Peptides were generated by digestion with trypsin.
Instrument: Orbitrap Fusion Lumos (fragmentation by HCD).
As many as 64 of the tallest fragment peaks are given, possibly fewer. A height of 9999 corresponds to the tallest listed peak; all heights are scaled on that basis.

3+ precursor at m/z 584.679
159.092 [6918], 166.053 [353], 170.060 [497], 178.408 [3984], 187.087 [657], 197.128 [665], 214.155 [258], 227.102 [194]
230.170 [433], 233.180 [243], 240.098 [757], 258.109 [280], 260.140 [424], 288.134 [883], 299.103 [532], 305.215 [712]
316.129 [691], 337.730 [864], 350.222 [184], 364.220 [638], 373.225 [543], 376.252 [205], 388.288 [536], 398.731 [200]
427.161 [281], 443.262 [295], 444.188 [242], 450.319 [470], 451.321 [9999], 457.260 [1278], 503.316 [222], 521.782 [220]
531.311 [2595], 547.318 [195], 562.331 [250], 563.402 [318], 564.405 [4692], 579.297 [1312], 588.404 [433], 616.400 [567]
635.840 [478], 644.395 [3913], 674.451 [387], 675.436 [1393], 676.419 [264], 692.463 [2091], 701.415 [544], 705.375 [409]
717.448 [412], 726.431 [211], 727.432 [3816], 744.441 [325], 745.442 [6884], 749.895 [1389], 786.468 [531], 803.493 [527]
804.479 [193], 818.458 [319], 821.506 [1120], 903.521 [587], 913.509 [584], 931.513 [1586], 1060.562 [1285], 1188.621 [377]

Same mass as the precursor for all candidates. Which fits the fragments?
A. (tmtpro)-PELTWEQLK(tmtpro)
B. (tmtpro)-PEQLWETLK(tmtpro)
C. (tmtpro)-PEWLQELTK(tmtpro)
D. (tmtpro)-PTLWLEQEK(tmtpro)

A, namely (tmtpro)-PELTWEQLK(tmtpro). The counts of b and y ions that match are 9 for A, 4 for B, 2 for C and 3 for D.

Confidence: confident, 99%
Assignments: 159.092 imm W, 240.098 internal EQ-H2O, 258.109 internal EQ, 260.140 internal TW-CO, 288.134 internal TW, 305.215 whole tag, 316.129 internal WE, 444.188 internal WEQ, 451.321 y1, 503.316 a2, 531.311 b2, 564.405 y2, 616.400 a3, 644.395 b3, 674.451 y3-H2O, 675.436 y3-NH3, 692.463 y3, 717.448 a4, 727.432 b4-H2O, 745.442 b4, 803.493 y4-H2O, 804.479 y4-NH3, 821.506 y4, 913.509 b5-H2O, 1060.562 b6, 1188.621 b7